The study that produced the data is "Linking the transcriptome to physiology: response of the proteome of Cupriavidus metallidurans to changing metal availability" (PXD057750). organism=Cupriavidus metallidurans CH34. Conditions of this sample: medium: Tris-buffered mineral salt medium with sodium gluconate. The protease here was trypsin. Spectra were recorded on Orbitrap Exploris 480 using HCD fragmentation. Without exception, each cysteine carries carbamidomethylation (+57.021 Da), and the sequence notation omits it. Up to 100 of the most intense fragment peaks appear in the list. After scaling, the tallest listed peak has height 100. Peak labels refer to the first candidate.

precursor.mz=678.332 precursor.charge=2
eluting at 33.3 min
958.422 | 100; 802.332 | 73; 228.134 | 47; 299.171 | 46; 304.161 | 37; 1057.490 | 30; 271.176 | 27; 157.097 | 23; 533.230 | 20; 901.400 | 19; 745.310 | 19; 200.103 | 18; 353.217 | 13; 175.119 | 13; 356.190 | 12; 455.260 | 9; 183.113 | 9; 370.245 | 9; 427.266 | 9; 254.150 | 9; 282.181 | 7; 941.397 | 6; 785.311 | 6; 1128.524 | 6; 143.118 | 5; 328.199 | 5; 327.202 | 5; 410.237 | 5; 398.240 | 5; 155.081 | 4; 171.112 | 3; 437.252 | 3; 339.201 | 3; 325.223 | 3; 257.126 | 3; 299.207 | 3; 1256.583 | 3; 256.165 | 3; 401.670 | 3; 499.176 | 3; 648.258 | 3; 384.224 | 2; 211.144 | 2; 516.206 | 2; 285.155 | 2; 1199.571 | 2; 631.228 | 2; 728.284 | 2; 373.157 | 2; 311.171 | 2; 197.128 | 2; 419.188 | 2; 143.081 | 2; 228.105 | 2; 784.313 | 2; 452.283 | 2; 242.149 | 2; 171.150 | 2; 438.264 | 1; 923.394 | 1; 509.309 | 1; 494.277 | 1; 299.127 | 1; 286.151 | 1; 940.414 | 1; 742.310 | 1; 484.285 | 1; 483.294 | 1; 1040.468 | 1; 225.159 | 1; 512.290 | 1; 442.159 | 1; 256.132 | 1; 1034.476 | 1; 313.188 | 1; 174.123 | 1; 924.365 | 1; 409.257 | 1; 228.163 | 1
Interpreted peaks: {"y(1)": 175.119, "y(2)": 304.161, "y(3)": 419.188, "y(4)": 533.230, "y(5)": 648.258, "y(6)": 745.310, "y(7)": 802.332, "y(7) 2+": 401.670, "y(8)": 901.400, "y(9)": 958.422, "y(10)": 1057.490, "y(11)": 1128.524, "y(12)": 1199.571, "y(13)": 1256.583, "b(2)": 157.097, "b(3)": 228.134, "b(4)": 299.171, "b(5)": 398.240, "b(6)": 455.260, "y(2)-H2O": 286.151, "y(4)-NH3": 516.206, "y(5)-NH3": 631.228, "y(6)-NH3": 728.284, "y(7)-NH3": 785.311, "y(9)-H2O": 940.414, "y(9)-NH3": 941.397, "y(10)-NH3": 1040.468, "b(6)-H2O": 437.252, "a(4)": 271.176, "a(5)": 370.245, "a(6)": 427.266, "internal AA": 143.081, "internal AV-CO": 143.118, "internal GP": 155.081, "internal AV": 171.112, "internal GAA": 200.103, "internal AAV": 242.149, "internal VGP": 254.150, "internal VGV": 256.165, "internal GVGP": 311.171, "internal VGVG": 313.188, "internal AVGV": 327.202, "internal PDND": 442.159}
Top candidate: VGAAVGVGPDNDER 99%
Elemental formula: C55H90N18O22
Calculated monoisotopic mass: 1354.6477 Da
Share of listed intensity explained: 85%
Backbone bonds with an ion: 13 of 13
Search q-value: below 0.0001
Protein match: Inosine-5'-monophosphate dehydrogenase (guaB, Q1LND2)
Protein positions: 218-231
Taxon: Cupriavidus metallidurans
Precursor neutral mass: 1354.649 Da
Order not shown by the fragments: none